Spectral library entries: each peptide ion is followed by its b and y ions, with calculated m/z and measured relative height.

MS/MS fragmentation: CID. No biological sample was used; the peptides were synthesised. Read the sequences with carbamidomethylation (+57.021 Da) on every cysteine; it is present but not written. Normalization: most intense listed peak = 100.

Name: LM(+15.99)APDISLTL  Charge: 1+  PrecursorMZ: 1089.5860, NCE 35
332.164 3 b3+
429.217 1 b4+
433.266 1 y4+
544.244 23 b5+
546.350 5 y5+
657.328 68 b6+
744.360 41 b7+
758.429 77 y7+
829.467 100 y8+
857.444 98 b8+
958.491 71 b9+
976.502 5 y9+

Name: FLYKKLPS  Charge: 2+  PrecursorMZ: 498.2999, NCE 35
203.103 46 y2+
261.160 32 b2+
316.187 10 y3+
340.710 4 b5++
368.224 62 y6++
424.223 5 b3+
424.766 48 y7++
444.282 14 y4+
445.779 25 b7++
552.318 3 b4+
572.377 28 y5+
680.413 14 b5+
735.440 100 y6+
793.497 56 b6+
848.524 3 y7+

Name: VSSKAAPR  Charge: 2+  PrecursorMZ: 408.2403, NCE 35
175.119 9 y1+
187.108 6 b2+
201.621 2 b4++
272.172 23 y2+
272.658 3 b6++
274.140 2 b3+
315.190 62 y6++
321.184 1 b7++
343.209 30 y3+
358.706 100 y7++
402.235 3 b4+
414.246 88 y4+
473.272 9 b5+
542.341 19 y5+
544.309 4 b6+
629.373 32 y6+
641.362 4 b7+
716.405 6 y7+

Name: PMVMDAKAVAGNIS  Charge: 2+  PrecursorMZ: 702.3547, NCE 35
219.134 2 y2+
229.101 9 b2+
328.169 22 b3+
390.198 5 y4+
459.209 8 b4+
461.235 12 y5+
507.759 1 b10++
536.270 2 b11++
538.774 3 y11++
560.304 4 y6+
574.236 20 b5+
588.308 1 y12++
593.291 25 b12++
631.341 7 y7+
645.273 30 b6+
649.833 100 b13++
653.828 2 y13++
759.436 17 y8+
773.368 10 b7+
830.473 19 y9+
844.406 11 b8+
943.474 51 b9+
945.500 18 y10+
1014.511 32 b10+
1071.533 9 b11+
1076.541 20 y11+
1175.609 19 y12+
1185.575 10 b12+
1306.649 1 y13+

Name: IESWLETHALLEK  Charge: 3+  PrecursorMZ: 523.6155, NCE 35
243.134 10 b2+
406.237 4 y7++
470.759 2 y8++
573.361 1 y5+
620.340 3 y10++
663.856 100 y11++
710.420 2 y6+
728.378 19 y12++

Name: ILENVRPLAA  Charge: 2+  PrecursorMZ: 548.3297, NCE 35
227.175 24 b2+
356.218 10 b3+
363.219 2 b6++
371.229 50 y4+
411.745 17 b7++
435.246 18 y8++
468.287 17 b8++
470.261 12 b4+
491.788 24 y9++
503.806 100 b9++
527.330 85 y5+
569.329 22 b5+
626.398 16 y6+
725.430 60 b6+
740.441 37 y7+
822.483 3 b7+
869.484 95 y8+
935.567 10 b8+
982.568 7 y9+
1006.604 1 b9+

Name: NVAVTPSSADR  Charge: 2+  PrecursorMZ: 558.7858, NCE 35
214.119 32 b2+
268.127 3 y5++
285.156 42 b3+
367.177 2 y7++
384.224 47 b4+
452.230 5 y9++
485.272 32 b5+
501.764 2 y10++
535.247 1 y5+
632.300 55 y6+
733.348 100 y7+
832.416 43 y8+
903.453 86 y9+

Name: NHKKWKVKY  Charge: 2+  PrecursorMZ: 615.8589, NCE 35
182.081 5 y1+
252.109 13 b2+
310.176 12 y2+
347.693 5 b5++
362.213 2 y5++
380.204 6 b3+
409.245 4 y3+
411.740 2 b6++
426.261 2 y6++
461.275 8 b7++
490.308 1 y7++
508.299 13 b4+
525.322 100 b8++
537.340 7 y4+
558.837 12 y8++
723.419 7 y5+
822.473 5 b6+
851.514 13 y6+
921.542 14 b7+
979.609 13 y7+
1049.637 7 b8+